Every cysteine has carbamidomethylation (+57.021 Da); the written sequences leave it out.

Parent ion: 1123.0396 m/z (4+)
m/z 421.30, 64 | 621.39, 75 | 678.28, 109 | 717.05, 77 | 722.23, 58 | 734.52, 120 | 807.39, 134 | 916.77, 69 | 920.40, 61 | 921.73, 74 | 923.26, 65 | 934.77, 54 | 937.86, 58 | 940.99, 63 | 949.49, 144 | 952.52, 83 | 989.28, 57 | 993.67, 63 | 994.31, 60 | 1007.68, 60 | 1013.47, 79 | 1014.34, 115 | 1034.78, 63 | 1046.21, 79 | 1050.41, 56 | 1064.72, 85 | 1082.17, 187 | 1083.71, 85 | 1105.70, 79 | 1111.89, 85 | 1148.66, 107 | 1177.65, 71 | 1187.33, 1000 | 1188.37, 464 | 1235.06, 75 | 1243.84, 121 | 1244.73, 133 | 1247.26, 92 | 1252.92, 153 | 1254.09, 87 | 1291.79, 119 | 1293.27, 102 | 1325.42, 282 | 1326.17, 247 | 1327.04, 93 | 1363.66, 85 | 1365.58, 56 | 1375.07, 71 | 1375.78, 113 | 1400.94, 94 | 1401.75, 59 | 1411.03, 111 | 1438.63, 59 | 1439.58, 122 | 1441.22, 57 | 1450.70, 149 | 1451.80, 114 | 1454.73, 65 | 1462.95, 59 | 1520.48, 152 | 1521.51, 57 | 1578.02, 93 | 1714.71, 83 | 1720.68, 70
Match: KYESILSQLSWDYGAVYIPLHAQCTDSSKDLLEQSCQR
Confidence in the match: 0.99
Other contenders: nothing close
Modifications: only the fixed ones
Chemical formula: C196H302N52O65S2
Calculated monoisotopic mass: 4488.1366 Da
Mass error: -1.6 ppm
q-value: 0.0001
Protein: AB hydrolase-1 domain-containing protein (Tb07.15M23.630, Q57Y49)
Observed mass: 4488.129 Da
Residues the ladder does not order: K1-E3, S4-I5, S7-Q8, S10-W11, D12-Y13, G14-V16, P19-L20, A22-T25, D26-S27, S28-K29, D30-L31, Q34-R38
Assignments: 678.28 y5, 807.39 y6, 920.40 y7, 1148.66 y9, 1363.66 y11, 1013.47 y17++, 1082.17 y18++, 1187.33 y20++, 1243.84 y21++, 1325.42 y22++, 1438.63 y25++, 1578.02 y27++, 1714.71 y29++, 1252.92 y32+++, 421.30 b3, 621.39 b5, 734.52 b6, 949.49 b8, 1462.95 b25++, 1450.70 y12 or b12, 1520.48 y26++ or b26++

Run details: Derived from Trypanosoma brucei brucei TREU927. Affinity-purified small subunit assembly intermediate of the Trypanosoma brucei mitochondrial ribosome was analysed by LC-MS/MS to inventory mitoribosomal proteins and maturation factors. The inventory supported a cryo-EM structure. No comparison groups are designed. Sample conditions: strain: TREU927; material: affinity-purified mitoribosomal small subunit assembly intermediate. Enzyme: trypsin. Acquired on LTQ Orbitrap Elite. Low-resolution MS/MS; allow 0.5 m/z on fragment masses.